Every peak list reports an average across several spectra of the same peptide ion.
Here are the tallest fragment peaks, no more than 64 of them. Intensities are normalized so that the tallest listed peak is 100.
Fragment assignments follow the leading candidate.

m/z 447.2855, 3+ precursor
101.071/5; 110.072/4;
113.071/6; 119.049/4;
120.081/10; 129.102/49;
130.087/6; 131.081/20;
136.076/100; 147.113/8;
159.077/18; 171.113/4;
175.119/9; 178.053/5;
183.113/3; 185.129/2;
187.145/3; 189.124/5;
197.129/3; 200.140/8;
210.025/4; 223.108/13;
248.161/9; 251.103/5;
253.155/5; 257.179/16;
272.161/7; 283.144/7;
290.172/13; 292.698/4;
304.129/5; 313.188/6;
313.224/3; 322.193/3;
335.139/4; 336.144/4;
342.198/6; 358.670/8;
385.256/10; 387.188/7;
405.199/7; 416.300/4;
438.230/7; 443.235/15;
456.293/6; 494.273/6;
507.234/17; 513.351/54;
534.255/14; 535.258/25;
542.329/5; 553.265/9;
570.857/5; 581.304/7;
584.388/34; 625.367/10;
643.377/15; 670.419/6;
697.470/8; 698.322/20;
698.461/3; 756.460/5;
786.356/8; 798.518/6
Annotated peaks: 147.113 y1 | 416.300 y3 | 513.351 y4 | 257.179 y4²⁺ | 584.388 y5 | 292.698 y5²⁺ | 697.470 y6 | 798.518 y7 | 570.857 y10²⁺ | 200.140 b2 | 313.224 b3 | 542.329 b5 | 643.377 b6 | 322.193 b6²⁺ | 756.460 b7 | 129.102 y1-H2O | 130.087 y1-NH3 | 183.113 b2-NH3 | 625.367 b6-H2O | 313.188 b6-H2O²⁺ | 670.419 p²⁺ | 101.071 Q immonium
Proposed sequence: AKITQTLAPLRK [confident, 99%]
Chemical formula: C60H110N18O16 | Calculated mass: 1338.8347 Da | Share of listed intensity explained: 37% | Cleavages seen: 8 of 11

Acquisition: Organism(s): Escherichia coli. The fragmentation method was HCD.